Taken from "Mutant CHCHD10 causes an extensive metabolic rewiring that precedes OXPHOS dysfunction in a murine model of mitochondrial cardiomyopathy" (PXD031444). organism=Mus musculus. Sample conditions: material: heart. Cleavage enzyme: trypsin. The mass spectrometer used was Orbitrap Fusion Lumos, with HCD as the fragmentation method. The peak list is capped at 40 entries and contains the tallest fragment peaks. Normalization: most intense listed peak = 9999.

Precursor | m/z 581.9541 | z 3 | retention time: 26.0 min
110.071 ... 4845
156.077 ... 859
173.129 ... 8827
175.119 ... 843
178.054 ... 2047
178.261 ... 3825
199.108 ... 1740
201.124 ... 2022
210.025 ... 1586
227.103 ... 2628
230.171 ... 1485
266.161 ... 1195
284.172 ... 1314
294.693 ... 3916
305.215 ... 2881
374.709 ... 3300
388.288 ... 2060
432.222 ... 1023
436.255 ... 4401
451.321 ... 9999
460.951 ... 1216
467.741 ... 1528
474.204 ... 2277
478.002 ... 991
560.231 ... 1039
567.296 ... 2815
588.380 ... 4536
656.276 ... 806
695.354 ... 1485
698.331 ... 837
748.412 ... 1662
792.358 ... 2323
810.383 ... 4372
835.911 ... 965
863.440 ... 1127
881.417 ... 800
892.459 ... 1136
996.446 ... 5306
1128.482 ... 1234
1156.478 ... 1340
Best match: (tmtpro)-MMQDADC(cam)HK(tmtpro)
Confidence: high
Other possibilities: none found
Modified residues: a TMTpro tag on the N-terminus, carbamidomethylation on C7 and a TMTpro tag on K9
Calculated mass: 1742.8399 Da
Precursor mass error: +0.3 ppm
Share of listed intensity explained: 57%
Bonds covered: 8 of 8
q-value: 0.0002
Source protein: Kelch-like protein 31 (Klhl31, Q8BWA5)
Protein positions: 278-286
Organism: Mus musculus
Measured neutral mass: 1742.840 Da
Interpreted peaks: 110.071 -> immonium H | 294.693 -> y2++ | 305.215 -> intact tag | 374.709 -> y3++ | 432.222 -> y4++ | 436.255 -> b1 | 451.321 -> y1 | 467.741 -> y5++ | 567.296 -> b2 | 588.380 -> y2 | 695.354 -> b3 | 748.412 -> y3 | 810.383 -> b4 | 863.440 -> y4 | 881.417 -> b5 | 996.446 -> b6 | 1128.482 -> a7 | 1156.478 -> b7